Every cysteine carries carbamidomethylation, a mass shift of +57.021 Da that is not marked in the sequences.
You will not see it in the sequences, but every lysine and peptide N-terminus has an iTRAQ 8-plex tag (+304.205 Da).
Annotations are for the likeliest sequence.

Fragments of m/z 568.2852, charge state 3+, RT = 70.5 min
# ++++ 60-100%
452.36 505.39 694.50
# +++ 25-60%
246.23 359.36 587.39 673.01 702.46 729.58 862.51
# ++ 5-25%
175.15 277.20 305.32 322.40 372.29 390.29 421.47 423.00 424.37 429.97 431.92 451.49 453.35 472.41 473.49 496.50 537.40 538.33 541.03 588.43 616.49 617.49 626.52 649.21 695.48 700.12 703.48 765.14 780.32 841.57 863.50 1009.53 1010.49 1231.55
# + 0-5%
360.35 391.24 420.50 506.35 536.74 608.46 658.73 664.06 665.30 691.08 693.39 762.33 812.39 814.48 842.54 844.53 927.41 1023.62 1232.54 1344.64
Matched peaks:
y1	175.15
y2	246.23
y3	359.36
y3 iso1	360.35
b4++	421.47
a1	424.37
y7++	431.92
b1	452.36
b1 iso1	453.35
y4	472.41
y4 iso1	473.49
y8++	505.39
a2	537.40
y5	587.39
y5 iso1	588.43
b7++	616.49
y10++	626.52
b8-H2O++	664.06
b8++	673.01
b3	694.50
b3 iso1	695.48
y6	702.46
y6 iso1	703.48
b9++	729.58
b10++	765.14
b4	841.57
b4 iso1	842.54
y7-H2O	844.53
y7	862.51
y7 iso1	863.50
y8	1009.53
y8 iso1	1010.49
b7	1231.55
b7 iso1	1232.54
b8	1344.64
ID: FLEM(ox)CDDLLAR [99%]
Elemental formula: C66[13C]7H119N18[15N]O23S2
Theoretical neutral mass: 1701.8373 Da
Error: -2.1 ppm
Intensity explained: 81%
Cleavages seen: 9 of 10
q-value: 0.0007
From protein: Heat shock 70 kDa protein 4 (Hspa4, O88600)
Location: 306-316
Neutral mass: 1701.834 Da
Stretches of unproven order: L2-E3

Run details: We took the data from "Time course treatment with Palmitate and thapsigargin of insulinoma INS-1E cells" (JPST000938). Sample source (organism): Rattus rattus. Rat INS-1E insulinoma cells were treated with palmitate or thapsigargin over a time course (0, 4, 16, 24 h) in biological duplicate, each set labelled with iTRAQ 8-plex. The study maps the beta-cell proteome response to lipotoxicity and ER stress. Experimental condition: material: INS-1E insulinoma cells; strain: INS-1E. Digestion enzyme: trypsin. Fragmentation by CID; spectra measured on LTQ Orbitrap Velos. The fragment scans are low resolution (about ±0.5 m/z).